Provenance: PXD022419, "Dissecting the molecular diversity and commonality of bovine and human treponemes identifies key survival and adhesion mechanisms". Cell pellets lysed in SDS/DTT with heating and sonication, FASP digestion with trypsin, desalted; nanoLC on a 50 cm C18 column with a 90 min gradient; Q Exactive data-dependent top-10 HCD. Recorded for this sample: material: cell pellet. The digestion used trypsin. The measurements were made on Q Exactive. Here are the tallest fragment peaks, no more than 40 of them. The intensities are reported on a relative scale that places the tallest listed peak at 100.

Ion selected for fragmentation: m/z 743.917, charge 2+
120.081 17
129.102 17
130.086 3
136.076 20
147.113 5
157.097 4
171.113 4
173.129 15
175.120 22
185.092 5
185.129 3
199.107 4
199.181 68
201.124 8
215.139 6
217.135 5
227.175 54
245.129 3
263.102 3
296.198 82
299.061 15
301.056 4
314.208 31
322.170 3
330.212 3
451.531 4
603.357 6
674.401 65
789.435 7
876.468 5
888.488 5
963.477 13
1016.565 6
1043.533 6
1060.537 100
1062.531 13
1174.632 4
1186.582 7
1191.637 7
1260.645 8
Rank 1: IISIPSSDAPFIAR (0.99)
Elemental formula: C68H111N17O20; Bond coverage: 9 of 13; Protein match: Tetratricopeptide repeat protein (FUT82_04095, A0A0B7GWY1); Measured neutral mass: 1485.819 Da
Fragment ions:
immonium F 120.081
internal PS-CO 157.097
internal IS-CO 173.129
y1 175.120
internal PS 185.092
internal IA 185.129
a2 199.181
internal IS 201.124
internal PF-CO 217.135
b2 227.175
internal PF 245.129
b3-H2O 296.198
b3 314.208
y5 603.357
y6 674.401
y7 789.435
y8 876.468
y9 963.477
y10-NH3 1043.533
y10 1060.537
y12 1260.645